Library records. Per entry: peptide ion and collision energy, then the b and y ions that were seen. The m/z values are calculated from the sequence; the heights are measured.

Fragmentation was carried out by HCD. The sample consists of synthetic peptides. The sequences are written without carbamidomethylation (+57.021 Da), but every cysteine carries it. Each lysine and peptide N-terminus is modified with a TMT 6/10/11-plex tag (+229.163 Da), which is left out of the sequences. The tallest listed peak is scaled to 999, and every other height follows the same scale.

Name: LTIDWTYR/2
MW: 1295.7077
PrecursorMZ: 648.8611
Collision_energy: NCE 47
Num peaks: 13
175.119 999 y1
338.182 210 y2
343.254 559 b1
439.230 100 y3
444.302 529 b2
557.386 130 b3
625.309 629 y4
672.413 819 b4
740.336 30 y5
853.420 20 y6
858.492 30 b5
954.468 30 y7
959.540 10 b6

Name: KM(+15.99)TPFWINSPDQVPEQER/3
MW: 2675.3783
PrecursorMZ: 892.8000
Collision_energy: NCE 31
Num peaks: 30
175.119 160 y1
418.259 120 b3++
432.220 80 y3
540.320 440 b5++
549.265 200 y9++
592.781 80 y10++
633.359 839 b6++
658.315 919 y5
689.901 559 b7++
746.923 639 b8++
757.384 160 y6
790.439 519 b9++
835.511 80 b3
838.965 160 b10++
885.442 400 y7
896.479 240 b11++
960.508 240 b12++
1000.469 120 y8
1010.042 240 b13++
1079.632 80 b5
1097.522 999 y9
1184.554 440 y10
1251.641 40 b17++
1265.712 80 b6
1298.597 799 y11
1378.796 80 b7
1411.681 280 y12
1492.839 40 b8
1579.871 40 b9
1597.760 80 y13

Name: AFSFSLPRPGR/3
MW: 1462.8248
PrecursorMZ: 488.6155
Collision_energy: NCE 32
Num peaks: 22
175.119 262 y1
291.677 279 y5++
301.207 131 b1
329.193 459 y3
348.219 82 y6++
391.735 65 y7++
448.276 164 b2
465.269 65 y8++
485.294 16 y4
508.785 115 y9++
535.308 524 b3
568.327 164 b8++
616.853 16 b9++
645.364 311 b10++
682.376 508 b4
695.431 33 y6
769.408 999 b5
782.463 65 y7
882.492 164 b6
929.532 33 y8
979.545 16 b7
1016.564 33 y9

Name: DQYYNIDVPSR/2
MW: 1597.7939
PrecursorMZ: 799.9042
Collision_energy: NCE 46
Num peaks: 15
175.119 839 y1
262.151 90 y2
345.197 999 b1
359.204 450 y3
458.272 999 y4
473.256 859 b2
573.299 40 y5
636.319 679 b3
686.383 20 y6
799.382 230 b4
913.425 250 b5
963.489 10 y8
1026.509 10 b6
1141.536 60 b7
1254.611 20 y10

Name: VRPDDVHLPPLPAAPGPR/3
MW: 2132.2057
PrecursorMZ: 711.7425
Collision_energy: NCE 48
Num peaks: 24
175.119 70 y1
243.174 30 b2++
272.172 50 y2
329.193 30 y3
329.239 150 b1
333.190 110 y7++
349.213 370 b4++
406.727 999 b5++
426.246 360 y4
456.261 120 b6++
485.340 140 b2
486.785 30 y10++
497.283 140 y5
524.790 180 b7++
568.320 140 y6
582.393 30 b3
665.373 739 y7
697.419 270 b4
778.457 140 y8
812.446 979 b5
875.510 340 y9
911.515 120 b6
972.562 370 y10
1048.574 60 b7

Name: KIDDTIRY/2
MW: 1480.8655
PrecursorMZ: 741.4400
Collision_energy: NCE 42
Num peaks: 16
182.081 30 y1
338.182 120 y2
451.266 120 y3
465.787 849 b4++
516.310 370 b5++
552.314 999 y4
572.853 110 b6++
587.428 320 b1
650.903 150 b7++
667.341 659 y5
700.512 60 b2
782.368 60 y6
815.539 390 b3
895.452 80 y7
930.566 470 b4
1031.614 90 b5

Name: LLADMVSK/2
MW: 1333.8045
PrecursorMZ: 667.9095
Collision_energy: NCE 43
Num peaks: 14
343.254 999 b1
376.276 290 y1
456.338 380 b2
463.308 450 y2
527.375 140 b3
562.376 140 y3
642.402 659 b4
693.417 260 y4
773.443 220 b5
808.444 110 y5
872.511 100 b6
879.481 140 y6
959.543 30 b7
992.565 110 y7

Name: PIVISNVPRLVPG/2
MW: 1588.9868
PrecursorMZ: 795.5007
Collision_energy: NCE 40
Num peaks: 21
173.092 559 y2
272.160 50 y3
327.223 100 b1
440.307 999 b2
539.375 909 b3
541.346 20 y5
603.382 390 b9++
638.398 440 y6
652.460 360 b4
659.924 120 b10++
709.458 90 b11++
737.467 150 y7
739.492 220 b5
851.510 140 y8
853.534 579 b6
938.542 240 y9
952.603 330 b7
1049.656 40 b8
1051.626 320 y10
1150.694 270 y11
1263.778 70 y12

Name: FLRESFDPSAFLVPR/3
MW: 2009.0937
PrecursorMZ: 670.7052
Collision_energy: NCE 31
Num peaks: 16
175.119 20 y1
272.172 40 y2
323.716 10 b3++
371.240 10 y3
388.237 10 b4++
443.761 20 y8++
484.324 20 y4
562.801 999 b7++
631.393 20 y5
690.361 30 b10++
702.430 20 y6
763.896 50 b11++
789.462 20 y7
820.438 40 b12++
869.972 20 b13++
886.515 410 y8

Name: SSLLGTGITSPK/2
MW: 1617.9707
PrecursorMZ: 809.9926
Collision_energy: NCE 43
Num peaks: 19
317.202 430 b1
376.276 240 y1
404.234 909 b2
473.328 999 y2
517.318 659 b3
560.361 200 y3
630.402 280 b4
661.408 150 y4
687.424 170 b5
774.492 20 y5
788.472 100 b6
831.514 50 y6
845.493 220 b7
932.561 20 y7
958.577 60 b8
989.583 50 y8
1059.625 30 b9
1102.667 20 y9
1146.657 20 b10

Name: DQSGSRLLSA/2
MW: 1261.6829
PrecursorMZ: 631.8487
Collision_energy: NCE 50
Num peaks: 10
177.087 220 y2
345.197 999 b1
430.725 170 b6++
473.256 549 b2
487.267 30 b7++
560.288 330 b3
617.309 450 b4
704.341 260 b5
790.442 70 y8
918.500 140 y9

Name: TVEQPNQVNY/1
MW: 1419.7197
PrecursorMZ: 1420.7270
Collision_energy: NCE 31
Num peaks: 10
331.218 240 b1
430.286 270 b2
559.329 689 b3
687.387 999 b4
734.347 110 y6
784.440 50 b5
898.483 170 b6
1026.542 280 b7
1125.610 120 b8
1239.653 40 b9